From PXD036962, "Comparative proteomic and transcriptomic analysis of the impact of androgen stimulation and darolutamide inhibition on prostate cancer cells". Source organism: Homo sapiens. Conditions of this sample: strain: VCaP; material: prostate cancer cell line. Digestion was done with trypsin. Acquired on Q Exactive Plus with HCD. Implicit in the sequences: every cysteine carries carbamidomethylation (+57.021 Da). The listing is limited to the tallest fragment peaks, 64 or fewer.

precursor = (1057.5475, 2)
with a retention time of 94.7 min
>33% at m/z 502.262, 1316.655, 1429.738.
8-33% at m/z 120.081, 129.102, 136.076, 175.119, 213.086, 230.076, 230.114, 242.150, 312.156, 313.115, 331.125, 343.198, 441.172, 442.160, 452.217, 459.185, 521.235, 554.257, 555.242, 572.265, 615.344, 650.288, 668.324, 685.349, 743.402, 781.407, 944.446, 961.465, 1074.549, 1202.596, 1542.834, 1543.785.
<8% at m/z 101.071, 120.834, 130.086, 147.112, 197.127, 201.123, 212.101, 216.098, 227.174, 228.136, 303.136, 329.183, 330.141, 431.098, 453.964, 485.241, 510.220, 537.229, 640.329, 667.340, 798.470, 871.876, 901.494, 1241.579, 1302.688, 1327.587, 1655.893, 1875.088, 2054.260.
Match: DNTQLLINQLW(diox)QLPTER
Chance of being right: 0.90
PTMs: dioxidation on W11; Formula: C92H148N26O31; Precursor error: +0.0 ppm; Backbone bonds with an ion: 13 of 16; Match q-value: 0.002; Protein match: Ribosome biogenesis regulatory protein homolog (RRS1, Q15050); Position in protein: 67-83; Observed mass: 2113.080 Da; Residues whose order the peaks leave open: D1-N2, P14-E16
Fragment annotation: 101.07 (imm(Q)); 175.12 (y(1)); 212.10 (internal TQ-H2O); 216.10 (internal NT); 227.17 (internal LL); 228.14 (internal IN); 230.08 (b(2)); 230.11 (internal TQ); 242.15 (internal QL); 303.14 (a(3)); 313.12 (b(3)-H2O); 331.13 (b(3)); 343.20 (internal TQL); 441.17 (b(4)-H2O); 442.16 (b(4)-NH3); 459.19 (b(4)); 485.24 (y(4)-NH3); 502.26 (y(4)); 554.26 (b(5)-H2O); 555.24 (b(5)-NH3); 572.27 (b(5)); 615.34 (y(5)); 667.34 (b(6)-H2O); 668.32 (b(6)-NH3); 685.35 (b(6)); 743.40 (y(6)); 781.41 (b(7)-NH3); 944.45 (y(7)-NH3); 961.47 (y(7)); 1074.55 (y(8)); 1202.60 (y(9)); 1316.66 (y(10)); 1429.74 (y(11)); 1542.83 (y(12)); 1655.89 (y(13))